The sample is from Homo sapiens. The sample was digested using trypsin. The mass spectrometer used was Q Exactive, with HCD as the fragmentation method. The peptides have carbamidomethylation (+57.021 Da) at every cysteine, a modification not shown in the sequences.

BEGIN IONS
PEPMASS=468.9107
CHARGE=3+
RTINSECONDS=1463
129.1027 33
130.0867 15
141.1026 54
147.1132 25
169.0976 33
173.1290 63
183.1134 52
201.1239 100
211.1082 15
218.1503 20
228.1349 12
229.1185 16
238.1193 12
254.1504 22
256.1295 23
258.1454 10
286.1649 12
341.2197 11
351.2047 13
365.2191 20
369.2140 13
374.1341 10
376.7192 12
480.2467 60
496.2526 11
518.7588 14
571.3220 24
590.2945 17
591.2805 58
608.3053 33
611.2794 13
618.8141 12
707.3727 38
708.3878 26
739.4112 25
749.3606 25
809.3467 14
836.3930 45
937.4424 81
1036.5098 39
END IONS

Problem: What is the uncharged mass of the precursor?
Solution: Using (m/z − 1.00728) × 3, the mass is 1403.710 Da.

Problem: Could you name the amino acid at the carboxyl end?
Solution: Lysine [K].

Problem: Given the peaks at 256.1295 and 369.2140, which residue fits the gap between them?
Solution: With a residue mass of 113.0841, leucine or isoleucine (L/I) matches the gap of 113.0845.

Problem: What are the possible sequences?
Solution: {"PASIVTSGMREEK": "confident"}

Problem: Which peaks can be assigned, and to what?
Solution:
129.1027  y1-H2O
130.0867  y1-NH3
141.1026  a2
147.1132  y1
169.0976  b2
228.1349  a3
238.1193  b3-H2O
256.1295  b3
258.1454  y2-H2O
341.2197  a4
351.2047  b4-H2O
369.2140  b4
518.7588  y9++
618.8141  y11++
749.3606  y6
836.3930  y7
937.4424  y8
1036.5098  y9

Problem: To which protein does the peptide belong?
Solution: Filensin (BFSP1, Q12934), residues 199 to 211.

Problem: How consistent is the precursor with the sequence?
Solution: The m/z should be 468.9099 in theory, so the error is +1.7 ppm.

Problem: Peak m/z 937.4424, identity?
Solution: At m/z 937.4424: y8, corresponding to the last 8 residues (TSGMREEK), charge 1+.